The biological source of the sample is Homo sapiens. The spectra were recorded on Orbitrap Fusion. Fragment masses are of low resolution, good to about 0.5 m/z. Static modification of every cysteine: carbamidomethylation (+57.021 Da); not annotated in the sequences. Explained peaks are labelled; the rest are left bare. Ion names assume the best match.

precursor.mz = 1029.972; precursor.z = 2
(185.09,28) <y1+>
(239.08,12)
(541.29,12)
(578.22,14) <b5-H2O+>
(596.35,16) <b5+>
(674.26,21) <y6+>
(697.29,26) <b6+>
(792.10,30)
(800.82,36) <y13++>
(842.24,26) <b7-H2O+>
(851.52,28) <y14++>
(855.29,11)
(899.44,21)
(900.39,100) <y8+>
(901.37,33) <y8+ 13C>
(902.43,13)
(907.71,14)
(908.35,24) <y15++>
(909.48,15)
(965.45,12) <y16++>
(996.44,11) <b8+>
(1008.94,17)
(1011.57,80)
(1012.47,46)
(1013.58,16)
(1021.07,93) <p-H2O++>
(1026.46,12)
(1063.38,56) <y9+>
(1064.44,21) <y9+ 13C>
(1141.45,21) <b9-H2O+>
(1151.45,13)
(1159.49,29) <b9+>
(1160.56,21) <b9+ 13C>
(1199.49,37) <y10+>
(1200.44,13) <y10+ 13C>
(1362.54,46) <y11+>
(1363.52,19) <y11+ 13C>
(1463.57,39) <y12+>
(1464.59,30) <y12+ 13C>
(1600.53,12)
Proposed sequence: EDITHTYK[Label:13C(6)15N(2)]YPEGSSEER[Label:13C(6)15N(4)] (99%)
Modified residues: a heavy SILAC label on K8 and a heavy SILAC label on R17
Formula: C75[13C]12H129N17[15N]6O34
Calculated monoisotopic mass: 2057.9297 Da
Backbone bonds with an ion: 11 of 16
Organism: Homo sapiens
Precursor neutral mass: 2057.929 Da
Order taken from the database: P10-E11, G12-E16